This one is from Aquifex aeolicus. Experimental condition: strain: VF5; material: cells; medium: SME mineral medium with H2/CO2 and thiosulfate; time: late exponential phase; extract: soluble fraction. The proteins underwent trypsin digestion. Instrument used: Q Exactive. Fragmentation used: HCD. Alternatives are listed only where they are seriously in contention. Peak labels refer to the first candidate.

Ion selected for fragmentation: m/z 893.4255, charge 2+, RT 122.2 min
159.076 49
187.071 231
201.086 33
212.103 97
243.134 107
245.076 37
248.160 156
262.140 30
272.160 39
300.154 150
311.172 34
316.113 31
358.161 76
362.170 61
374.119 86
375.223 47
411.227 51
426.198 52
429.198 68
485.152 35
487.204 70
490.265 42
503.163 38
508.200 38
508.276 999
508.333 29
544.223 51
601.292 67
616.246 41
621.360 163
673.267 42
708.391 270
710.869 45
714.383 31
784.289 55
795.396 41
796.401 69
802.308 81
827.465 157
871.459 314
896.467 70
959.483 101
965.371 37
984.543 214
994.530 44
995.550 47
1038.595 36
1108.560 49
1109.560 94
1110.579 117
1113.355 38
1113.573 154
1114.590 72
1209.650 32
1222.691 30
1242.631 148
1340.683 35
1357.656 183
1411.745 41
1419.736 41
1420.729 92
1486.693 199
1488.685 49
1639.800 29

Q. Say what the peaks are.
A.
mz,ion
248.160,y_2
411.227,y_3
508.276,y_4
621.360,y_5
708.391,y_6
871.459,y_7
984.543,y_8
1113.573,y_9
1242.631,y_10
1357.656,y_11
1486.693,y_12
187.071,b_2
300.154,b_3
429.198,b_4
544.223,b_5
673.267,b_6
802.308,b_7
490.265,y_4-H2O
159.076,a_2
272.160,a_3
243.134,EI internal
245.076,ED internal
358.161,IED internal
362.170,PYT internal
374.119,EDE internal
487.204,EIED internal
503.163,EDEE internal

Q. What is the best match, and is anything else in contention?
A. GEIEDEELYSLPYTK [confident, 99%]

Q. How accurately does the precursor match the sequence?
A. +0.5 ppm, based on a calculated m/z of 893.4251.

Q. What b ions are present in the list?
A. b2, b3, b4, b5, b6 and b7.

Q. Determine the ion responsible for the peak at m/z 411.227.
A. m/z 411.227 is identified as y_3, representing the last 3 residues (YTK), charge 1+.